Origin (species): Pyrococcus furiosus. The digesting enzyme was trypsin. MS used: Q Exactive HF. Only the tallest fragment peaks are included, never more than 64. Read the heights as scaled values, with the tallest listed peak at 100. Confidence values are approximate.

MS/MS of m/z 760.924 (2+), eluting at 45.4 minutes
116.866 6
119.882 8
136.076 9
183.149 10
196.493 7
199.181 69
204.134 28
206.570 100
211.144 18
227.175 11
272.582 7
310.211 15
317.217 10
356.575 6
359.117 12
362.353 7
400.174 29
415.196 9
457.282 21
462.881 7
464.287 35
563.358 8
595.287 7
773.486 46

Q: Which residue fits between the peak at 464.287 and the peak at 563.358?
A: The gap amounts to 99.071; the matching residue is valine (V) at residue mass 99.068.

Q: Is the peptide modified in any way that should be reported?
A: Modifications to report: none.

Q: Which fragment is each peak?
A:
- y2 +GK, 204.134
- y3 +I, 317.217
- y4 +F, 464.287
- y5 +V, 563.358
- y7 +PI, 773.486
- b2 +IL, 227.175
- a2, 199.181
- int. PI-CO, 183.149
- int. PI, 211.144
- int. PIV, 310.211
- int. DNE, 359.117
- int. PIVF, 457.282
- imm. Y, 136.076

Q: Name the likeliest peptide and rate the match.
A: {"ILDNEYPIVFIGK": "99%"}

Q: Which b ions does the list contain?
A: b2.

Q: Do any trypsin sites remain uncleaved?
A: No site was missed.

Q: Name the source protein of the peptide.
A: S-layer protein (PFDSM3638_07005, A0A5C0XQN4), residues 272 to 284.